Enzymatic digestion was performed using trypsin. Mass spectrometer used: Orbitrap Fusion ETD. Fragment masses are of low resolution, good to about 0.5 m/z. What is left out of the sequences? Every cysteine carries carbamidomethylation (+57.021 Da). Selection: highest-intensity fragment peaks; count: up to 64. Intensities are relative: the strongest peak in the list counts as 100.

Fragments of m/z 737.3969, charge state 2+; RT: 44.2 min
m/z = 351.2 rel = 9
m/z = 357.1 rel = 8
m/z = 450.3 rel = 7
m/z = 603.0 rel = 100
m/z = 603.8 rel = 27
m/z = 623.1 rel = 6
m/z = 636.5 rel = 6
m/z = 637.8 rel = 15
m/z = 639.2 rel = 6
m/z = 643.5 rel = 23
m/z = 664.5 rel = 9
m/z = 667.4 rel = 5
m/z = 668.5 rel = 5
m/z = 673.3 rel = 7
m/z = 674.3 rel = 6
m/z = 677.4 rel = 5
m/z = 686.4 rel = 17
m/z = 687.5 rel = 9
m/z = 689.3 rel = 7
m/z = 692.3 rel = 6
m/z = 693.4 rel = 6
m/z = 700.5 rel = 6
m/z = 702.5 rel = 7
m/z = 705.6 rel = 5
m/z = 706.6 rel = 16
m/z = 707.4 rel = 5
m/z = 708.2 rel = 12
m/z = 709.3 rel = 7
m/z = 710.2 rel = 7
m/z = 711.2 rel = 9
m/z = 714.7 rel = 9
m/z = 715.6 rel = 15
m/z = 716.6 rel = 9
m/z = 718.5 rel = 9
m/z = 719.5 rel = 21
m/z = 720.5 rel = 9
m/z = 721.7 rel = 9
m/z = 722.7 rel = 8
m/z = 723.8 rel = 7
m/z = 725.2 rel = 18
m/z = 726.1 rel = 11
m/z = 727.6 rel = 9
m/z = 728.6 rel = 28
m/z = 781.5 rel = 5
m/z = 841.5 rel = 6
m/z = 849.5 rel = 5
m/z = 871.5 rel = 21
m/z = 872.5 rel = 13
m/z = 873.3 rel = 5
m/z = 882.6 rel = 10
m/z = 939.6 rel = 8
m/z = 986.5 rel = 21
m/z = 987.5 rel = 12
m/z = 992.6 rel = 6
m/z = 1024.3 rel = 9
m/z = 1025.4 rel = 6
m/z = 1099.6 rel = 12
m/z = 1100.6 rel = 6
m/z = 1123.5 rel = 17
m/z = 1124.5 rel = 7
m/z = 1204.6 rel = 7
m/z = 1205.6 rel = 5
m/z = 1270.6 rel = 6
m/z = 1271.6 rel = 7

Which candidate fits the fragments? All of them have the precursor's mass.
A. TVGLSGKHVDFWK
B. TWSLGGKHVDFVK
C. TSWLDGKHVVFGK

C = TSWLDGKHVVFGK. Count of matched b and y ions: 4 for A, 5 for B and 12 for C.

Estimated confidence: 99%
Matched peaks: b5 = 603.0, p-H2O²⁺ = 728.6, y11²⁺ = 643.5, y9 = 986.5, y8 = 871.5, y6 = 686.4, b10 = 1123.5, y8+i = 872.5, y9+i = 987.5, y10 = 1099.6, y3 = 351.2, y6+i = 687.5, b12²⁺ = 664.5, b3-H2O = 357.1, b10+i = 1124.5, y4 = 450.3, y10+i = 1100.6, b11 = 1270.6